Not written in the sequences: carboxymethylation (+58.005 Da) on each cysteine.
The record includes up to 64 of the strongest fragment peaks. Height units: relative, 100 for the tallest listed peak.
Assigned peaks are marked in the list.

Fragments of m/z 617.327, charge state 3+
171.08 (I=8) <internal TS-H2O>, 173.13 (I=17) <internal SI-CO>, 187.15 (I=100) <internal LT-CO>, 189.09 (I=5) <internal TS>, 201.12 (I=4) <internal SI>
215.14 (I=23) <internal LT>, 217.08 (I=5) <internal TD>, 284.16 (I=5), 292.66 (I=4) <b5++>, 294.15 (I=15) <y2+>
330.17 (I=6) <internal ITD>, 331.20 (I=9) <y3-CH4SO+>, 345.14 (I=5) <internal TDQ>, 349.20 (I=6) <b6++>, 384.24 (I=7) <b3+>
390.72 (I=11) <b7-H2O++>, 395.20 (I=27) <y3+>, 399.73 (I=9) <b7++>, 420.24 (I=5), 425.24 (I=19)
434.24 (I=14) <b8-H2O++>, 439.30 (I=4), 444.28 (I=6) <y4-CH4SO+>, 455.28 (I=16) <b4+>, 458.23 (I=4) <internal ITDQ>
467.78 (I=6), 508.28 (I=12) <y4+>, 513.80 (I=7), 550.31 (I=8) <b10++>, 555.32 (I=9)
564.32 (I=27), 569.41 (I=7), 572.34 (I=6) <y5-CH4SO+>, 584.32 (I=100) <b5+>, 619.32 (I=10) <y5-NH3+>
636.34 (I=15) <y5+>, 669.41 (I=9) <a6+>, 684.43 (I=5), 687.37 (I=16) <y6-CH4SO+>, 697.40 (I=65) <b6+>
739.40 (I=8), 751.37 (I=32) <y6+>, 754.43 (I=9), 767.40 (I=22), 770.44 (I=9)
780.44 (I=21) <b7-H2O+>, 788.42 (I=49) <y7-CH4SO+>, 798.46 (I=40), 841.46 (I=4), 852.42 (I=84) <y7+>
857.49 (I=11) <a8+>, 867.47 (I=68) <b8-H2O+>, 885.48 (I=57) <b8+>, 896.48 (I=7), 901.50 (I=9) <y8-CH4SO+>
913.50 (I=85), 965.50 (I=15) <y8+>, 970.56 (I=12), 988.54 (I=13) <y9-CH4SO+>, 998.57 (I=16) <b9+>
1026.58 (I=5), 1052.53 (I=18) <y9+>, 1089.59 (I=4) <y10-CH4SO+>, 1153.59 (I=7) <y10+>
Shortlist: {"RQVAELTSITDQLTM[Oxidation]K": "99%"}
Matched intensity: 76%
From protein: Paramyosin (MEDL_24660, A0A8S3RM96)
Species: Mytilus edulis
Measured neutral mass: 1848.959 Da

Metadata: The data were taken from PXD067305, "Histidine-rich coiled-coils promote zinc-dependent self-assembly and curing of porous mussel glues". Derived from Mytilus edulis. The protease used was trypsin. Data acquired on Orbitrap Fusion.